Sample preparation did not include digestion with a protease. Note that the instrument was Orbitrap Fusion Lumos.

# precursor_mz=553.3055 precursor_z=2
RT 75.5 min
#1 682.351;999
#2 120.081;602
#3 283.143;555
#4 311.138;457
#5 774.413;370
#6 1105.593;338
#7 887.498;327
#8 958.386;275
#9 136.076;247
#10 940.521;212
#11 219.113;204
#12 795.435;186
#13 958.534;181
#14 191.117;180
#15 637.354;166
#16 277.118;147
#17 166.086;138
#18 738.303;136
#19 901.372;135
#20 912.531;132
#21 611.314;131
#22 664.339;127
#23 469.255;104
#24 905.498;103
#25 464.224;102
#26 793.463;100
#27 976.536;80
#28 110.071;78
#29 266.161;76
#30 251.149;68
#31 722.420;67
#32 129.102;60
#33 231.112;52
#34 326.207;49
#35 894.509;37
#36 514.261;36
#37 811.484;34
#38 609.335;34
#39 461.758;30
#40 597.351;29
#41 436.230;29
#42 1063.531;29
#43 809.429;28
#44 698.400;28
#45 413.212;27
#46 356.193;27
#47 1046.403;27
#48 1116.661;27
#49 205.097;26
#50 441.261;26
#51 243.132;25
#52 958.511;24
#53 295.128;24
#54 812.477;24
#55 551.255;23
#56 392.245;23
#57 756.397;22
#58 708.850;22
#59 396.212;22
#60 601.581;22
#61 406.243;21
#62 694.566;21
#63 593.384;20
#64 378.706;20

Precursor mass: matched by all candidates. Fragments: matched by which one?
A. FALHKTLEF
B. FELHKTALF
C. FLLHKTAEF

Best fit: A
Ion types: b and y; matched: 13 for A, 6 for B and 6 for C.

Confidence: 99%
Labelled peaks:
- 166.086: y1
- 295.128: y2
- 637.354: y5
- 774.413: y6
- 887.498: y7
- 958.534: y8
- 219.113: b2
- 469.255: b4
- 597.351: b5
- 698.400: b6
- 811.484: b7
- 406.243: b7++
- 940.521: b8
- 277.118: y2-H2O
- 756.397: y6-H2O
- 378.706: y6-H2O++
- 461.758: b8-H2O++
- 191.117: a2
- 441.261: a4
- 912.531: a8
- 110.071: Imm-H
- 120.081: Imm-F